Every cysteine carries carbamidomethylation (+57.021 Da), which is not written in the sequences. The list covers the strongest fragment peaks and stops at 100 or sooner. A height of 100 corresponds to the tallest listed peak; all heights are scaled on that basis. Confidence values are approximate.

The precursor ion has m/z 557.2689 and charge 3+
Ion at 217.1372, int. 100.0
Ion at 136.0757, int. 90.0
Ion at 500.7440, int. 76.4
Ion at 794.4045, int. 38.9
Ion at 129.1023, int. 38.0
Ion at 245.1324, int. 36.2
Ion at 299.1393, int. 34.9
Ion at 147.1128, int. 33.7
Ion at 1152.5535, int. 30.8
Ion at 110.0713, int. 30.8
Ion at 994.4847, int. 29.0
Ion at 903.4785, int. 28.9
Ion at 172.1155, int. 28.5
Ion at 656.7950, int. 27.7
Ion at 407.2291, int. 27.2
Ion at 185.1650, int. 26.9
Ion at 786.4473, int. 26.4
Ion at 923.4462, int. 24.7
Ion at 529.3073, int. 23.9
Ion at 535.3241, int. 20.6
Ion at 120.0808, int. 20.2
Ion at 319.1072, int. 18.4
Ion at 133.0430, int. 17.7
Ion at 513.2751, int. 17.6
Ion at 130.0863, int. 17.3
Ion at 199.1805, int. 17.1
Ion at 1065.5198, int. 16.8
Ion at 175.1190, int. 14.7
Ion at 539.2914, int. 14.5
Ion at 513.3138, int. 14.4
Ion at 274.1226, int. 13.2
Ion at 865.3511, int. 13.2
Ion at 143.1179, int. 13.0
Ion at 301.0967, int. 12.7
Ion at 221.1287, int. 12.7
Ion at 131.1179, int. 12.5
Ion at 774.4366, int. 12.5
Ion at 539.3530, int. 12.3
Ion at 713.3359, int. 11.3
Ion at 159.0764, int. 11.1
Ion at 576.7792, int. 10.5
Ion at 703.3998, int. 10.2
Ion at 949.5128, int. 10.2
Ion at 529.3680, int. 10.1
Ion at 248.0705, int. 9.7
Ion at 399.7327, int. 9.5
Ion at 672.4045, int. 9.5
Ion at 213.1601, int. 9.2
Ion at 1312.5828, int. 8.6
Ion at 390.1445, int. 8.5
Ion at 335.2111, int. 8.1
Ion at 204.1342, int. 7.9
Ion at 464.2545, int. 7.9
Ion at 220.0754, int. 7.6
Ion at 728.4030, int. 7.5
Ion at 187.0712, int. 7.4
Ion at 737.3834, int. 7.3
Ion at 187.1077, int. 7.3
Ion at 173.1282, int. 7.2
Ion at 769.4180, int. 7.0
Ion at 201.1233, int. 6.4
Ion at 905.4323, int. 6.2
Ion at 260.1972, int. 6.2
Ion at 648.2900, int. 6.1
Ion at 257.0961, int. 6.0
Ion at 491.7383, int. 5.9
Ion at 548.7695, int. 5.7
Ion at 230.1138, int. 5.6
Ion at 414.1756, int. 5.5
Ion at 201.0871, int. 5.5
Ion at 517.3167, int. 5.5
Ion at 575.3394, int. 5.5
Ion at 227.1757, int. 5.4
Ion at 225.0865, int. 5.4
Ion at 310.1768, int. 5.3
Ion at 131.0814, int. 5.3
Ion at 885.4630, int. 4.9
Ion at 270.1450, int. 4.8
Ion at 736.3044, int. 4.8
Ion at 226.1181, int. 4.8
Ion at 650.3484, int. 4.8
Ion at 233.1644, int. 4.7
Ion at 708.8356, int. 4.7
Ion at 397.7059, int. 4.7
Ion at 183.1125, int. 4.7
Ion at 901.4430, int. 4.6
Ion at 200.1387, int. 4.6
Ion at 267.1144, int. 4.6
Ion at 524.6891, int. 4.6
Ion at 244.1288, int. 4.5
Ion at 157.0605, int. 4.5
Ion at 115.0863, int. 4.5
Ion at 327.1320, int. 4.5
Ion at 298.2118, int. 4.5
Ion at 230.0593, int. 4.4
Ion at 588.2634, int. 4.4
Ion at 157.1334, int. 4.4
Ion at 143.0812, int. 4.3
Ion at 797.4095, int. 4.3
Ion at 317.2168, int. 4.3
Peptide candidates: {"MLICSAAEGSDKPYK": "99%"}
Molecular formula: C71H116N18O24S2; Calculated monoisotopic mass: 1668.7851 Da; Share of listed intensity explained: 46%; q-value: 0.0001; From protein: Hydrogenase nickel incorporation protein HypB (hypB, A0A857DIQ1); Location: 137-151; Measured neutral mass: 1668.785 Da
Matched peaks:
| m/z | ion |
|---|---|
| 129.1023 | y1-H2O+ |
| 130.0863 | y1-NH3+ |
| 133.0430 | imm(C(cam)) |
| 136.0757 | imm(Y) |
| 147.1128 | y1+ |
| 217.1372 | a2+ |
| 230.1138 | SAA internal |
| 245.1324 | b2+ |
| 301.0967 | CSA-H2O internal |
| 310.1768 | y2+ |
| 319.1072 | CSA internal |
| 390.1445 | CSAA internal |
| 397.7059 | y7++ |
| 407.2291 | y3+ |
| 517.3167 | y4-H2O+ |
| 535.3241 | y4+ |
| 576.7792 | y11++ |
| 650.3484 | y5+ |
| 656.7950 | y12++ |
| 713.3359 | y13++ |
| 737.3834 | y6+ |
| 794.4045 | y7+ |
| 905.4323 | y8-H2O+ |
| 923.4462 | y8+ |
| 994.4847 | y9+ |
| 1065.5198 | y10+ |
| 1152.5535 | y11+ |
| 1312.5828 | y12+ |

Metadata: The sample material stems from Dehalobacter restrictus. Proteolysis: trypsin. MS/MS on Orbitrap Exploris 480, fragmentation by HCD.